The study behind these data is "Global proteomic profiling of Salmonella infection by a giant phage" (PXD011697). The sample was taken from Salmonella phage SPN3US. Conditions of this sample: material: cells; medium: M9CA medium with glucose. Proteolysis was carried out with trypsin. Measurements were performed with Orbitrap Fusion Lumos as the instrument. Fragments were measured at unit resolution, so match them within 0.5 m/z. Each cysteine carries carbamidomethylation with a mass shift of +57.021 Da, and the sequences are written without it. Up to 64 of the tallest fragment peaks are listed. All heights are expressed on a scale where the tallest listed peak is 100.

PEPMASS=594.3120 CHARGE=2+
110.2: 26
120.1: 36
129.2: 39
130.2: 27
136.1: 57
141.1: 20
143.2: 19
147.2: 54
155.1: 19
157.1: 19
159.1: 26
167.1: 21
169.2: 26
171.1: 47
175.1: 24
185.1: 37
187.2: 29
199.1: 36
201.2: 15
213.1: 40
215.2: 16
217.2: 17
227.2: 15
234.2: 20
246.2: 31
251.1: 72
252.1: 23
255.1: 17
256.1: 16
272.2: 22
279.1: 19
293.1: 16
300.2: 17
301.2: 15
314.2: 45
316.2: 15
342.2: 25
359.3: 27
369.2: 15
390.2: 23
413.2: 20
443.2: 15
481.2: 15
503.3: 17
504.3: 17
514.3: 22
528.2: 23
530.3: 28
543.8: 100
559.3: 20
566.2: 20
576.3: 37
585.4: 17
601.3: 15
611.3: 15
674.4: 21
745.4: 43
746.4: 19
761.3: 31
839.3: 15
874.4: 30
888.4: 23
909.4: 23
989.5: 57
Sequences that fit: {"TPDEADTVLVK": "very strong"}
Chemical formula: C51H86N12O20; Monoisotopic mass: 1186.6081 Da; Matched intensity: 37%; Bond coverage: 9 of 10; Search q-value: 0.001; Measured neutral mass: 1186.609 Da
What each peak is:
110.2: 26 ?
120.1: 36 ?
129.2: 39 y1-18
130.2: 27 ?
136.1: 57 ?
141.1: 20 ?
143.2: 19 ?
147.2: 54 y1
155.1: 19 ?
157.1: 19 ?
159.1: 26 ?
167.1: 21 ?
169.2: 26 ?
171.1: 47 a2
175.1: 24 ?
185.1: 37 ?
187.2: 29 ?
199.1: 36 b2
201.2: 15 ?
213.1: 40 ?
215.2: 16 ?
217.2: 17 ?
227.2: 15 ?
234.2: 20 ?
246.2: 31 y2
251.1: 72 ?
252.1: 23 ?
255.1: 17 ?
256.1: 16 ?
272.2: 22 ?
279.1: 19 ?
293.1: 16 ?
300.2: 17 ?
301.2: 15 ?
314.2: 45 b3
316.2: 15 ?
342.2: 25 ?
359.3: 27 y3
369.2: 15 ?
390.2: 23 ?
413.2: 20 ?
443.2: 15 b4
481.2: 15 ?
503.3: 17 ?
504.3: 17 ?
514.3: 22 b5
528.2: 23 ?
530.3: 28 ?
543.8: 100 y10(2+)
559.3: 20 y5
566.2: 20 ?
576.3: 37 ?
585.4: 17 precursor-18(2+)
601.3: 15 ?
611.3: 15 b6-18
674.4: 21 y6
745.4: 43 y7
746.4: 19 y7 13C
761.3: 31 ?
839.3: 15 ?
874.4: 30 y8
888.4: 23 ?
909.4: 23 ?
989.5: 57 y9